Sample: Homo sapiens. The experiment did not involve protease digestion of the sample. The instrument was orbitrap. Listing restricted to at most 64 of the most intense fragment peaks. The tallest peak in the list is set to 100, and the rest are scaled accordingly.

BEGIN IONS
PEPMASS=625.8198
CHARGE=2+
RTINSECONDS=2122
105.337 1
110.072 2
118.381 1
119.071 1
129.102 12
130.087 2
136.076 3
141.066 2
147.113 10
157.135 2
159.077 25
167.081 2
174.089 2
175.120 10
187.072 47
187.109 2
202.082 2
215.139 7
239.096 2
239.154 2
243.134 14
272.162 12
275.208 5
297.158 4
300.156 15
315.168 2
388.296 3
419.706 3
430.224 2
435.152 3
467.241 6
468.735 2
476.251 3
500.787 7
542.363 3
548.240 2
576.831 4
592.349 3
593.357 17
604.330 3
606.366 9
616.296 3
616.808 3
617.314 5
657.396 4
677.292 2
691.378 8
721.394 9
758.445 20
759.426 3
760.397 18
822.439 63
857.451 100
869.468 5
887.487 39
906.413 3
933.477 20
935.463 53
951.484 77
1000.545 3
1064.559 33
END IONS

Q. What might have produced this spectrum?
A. {"DAIETDAM(ox)IKK": "almost certain"}

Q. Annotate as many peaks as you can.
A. 147.113 (y1) | 275.208 (y2) | 388.296 (y3) | 606.366 (y5) | 721.394 (y6) | 822.439 (y7) | 951.484 (y8) | 476.251 (y8^2) | 1064.559 (y9) | 187.072 (b2) | 300.156 (b3) | 129.102 (y1-H2O) | 130.087 (y1-NH3) | 657.396 (y6-CH4SO) | 758.445 (y7-CH4SO) | 887.487 (y8-CH4SO) | 933.477 (y8-H2O) | 467.241 (y8-H2O^2) | 159.077 (a2) | 272.162 (a3) | 616.808 (prec-H2O^2) | 617.314 (prec-NH3^2) | 215.139 (internal-IE-CO) | 243.134 (internal-IE)